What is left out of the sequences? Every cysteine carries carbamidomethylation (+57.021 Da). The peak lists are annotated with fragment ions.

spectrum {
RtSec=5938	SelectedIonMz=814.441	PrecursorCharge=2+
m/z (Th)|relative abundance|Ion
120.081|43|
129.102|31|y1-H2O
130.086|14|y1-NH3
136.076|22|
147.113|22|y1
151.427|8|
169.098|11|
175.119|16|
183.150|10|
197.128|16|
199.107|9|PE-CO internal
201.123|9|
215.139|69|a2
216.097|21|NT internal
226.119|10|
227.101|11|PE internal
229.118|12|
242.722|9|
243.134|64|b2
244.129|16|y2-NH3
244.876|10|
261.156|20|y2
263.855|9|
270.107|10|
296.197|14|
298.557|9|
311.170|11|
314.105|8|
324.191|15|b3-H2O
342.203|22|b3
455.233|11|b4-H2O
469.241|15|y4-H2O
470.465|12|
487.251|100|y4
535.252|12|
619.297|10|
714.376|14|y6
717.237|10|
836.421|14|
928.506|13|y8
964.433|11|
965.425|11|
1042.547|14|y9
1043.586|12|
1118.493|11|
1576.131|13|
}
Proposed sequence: ELVMLNTINLPENK
Conf.: 99%
Theoretical neutral mass: 1626.8651 Da | Bond coverage: 8 of 13 | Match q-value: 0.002 | Measured neutral mass: 1626.867 Da | Order not shown by the fragments: E1-L2, M4-L5, T7-I8, N9-L10, P11-E12

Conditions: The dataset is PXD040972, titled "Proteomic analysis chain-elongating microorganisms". Recorded for this sample: organism: Clostridium kluyveri-dominated enrichment culture; material: cell pellet; medium: mineral medium. Proteins were digested with trypsin. Note that the data were acquired on Q Exactive with HCD fragmentation.